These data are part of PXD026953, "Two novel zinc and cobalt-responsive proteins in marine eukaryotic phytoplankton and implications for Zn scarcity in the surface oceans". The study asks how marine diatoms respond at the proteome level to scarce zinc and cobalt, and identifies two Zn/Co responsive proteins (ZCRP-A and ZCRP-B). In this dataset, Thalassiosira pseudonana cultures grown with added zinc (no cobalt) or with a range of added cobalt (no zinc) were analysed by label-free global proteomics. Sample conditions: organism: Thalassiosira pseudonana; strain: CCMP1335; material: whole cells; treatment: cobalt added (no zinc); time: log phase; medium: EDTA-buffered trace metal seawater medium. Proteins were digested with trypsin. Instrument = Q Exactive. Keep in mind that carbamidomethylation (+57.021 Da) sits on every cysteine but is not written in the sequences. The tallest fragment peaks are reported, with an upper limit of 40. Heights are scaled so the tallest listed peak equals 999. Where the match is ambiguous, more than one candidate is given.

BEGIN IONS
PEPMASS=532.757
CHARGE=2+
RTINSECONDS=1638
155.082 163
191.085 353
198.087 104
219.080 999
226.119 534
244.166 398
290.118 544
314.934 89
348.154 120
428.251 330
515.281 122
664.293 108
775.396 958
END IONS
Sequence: M(+15.99)AAPYSPSPK
Conf.: 99%
Alternatives: n/a
Elemental formula: C47H73N11O15S
Share of listed intensity explained: 94%
Backbone bonds with an ion: 5 of 9
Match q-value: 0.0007
Precursor neutral mass: 1063.499 Da
Order taken from the database: M1-A2, P4-Y5, P7-S8, P9-K10
What each peak is: 244.17 -> y2 +PK, 428.25 -> y4 +PS, 515.28 -> y5 +S, 775.40 -> y7 +PY, 219.08 -> b2 +M(+15.99)A, 290.12 -> b3 +A, 155.08 -> b2-CH4SO, 226.12 -> b3-CH4SO, 191.09 -> a2, 348.15 -> int PYS